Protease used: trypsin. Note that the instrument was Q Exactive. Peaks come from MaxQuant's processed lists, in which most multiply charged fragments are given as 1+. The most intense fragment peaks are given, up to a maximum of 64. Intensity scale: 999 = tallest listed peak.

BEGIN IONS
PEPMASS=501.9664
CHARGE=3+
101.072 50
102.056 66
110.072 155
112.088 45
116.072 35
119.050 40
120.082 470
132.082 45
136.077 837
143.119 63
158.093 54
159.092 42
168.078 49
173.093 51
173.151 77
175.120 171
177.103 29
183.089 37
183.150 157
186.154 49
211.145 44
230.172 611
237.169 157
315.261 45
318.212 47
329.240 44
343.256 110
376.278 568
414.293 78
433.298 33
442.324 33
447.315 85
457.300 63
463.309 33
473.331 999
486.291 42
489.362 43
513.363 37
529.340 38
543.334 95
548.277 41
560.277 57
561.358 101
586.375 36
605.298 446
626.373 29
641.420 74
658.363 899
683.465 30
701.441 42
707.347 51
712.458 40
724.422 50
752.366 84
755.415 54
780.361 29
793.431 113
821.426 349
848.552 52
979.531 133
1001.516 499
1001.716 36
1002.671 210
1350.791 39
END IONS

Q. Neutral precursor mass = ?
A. 1502.877 Da [(m/z − 1.00728) × 3].

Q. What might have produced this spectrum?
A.
- (+229.16)-LAEDYPLPK(+229.16) (confidence 99%)

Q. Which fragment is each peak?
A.
102.056	Imm-E
136.077	Imm-Y
183.150	internal PL-CO
211.145	internal PL
230.172	whole tag
237.169	y2^2
315.261	a1
343.256	b1
376.278	y1
414.293	b2
473.331	y2
543.334	b3
658.363	b4
683.465	y4
793.431	a5
821.426	b5

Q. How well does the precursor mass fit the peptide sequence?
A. Taking 501.9656 as the calculated m/z, the error equals +1.6 ppm.

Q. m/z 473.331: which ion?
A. Ion y2 is the peak at m/z 473.331: the last 2 residues (PK), charge 1+.

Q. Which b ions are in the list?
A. b1, b2, b3, b4 and b5.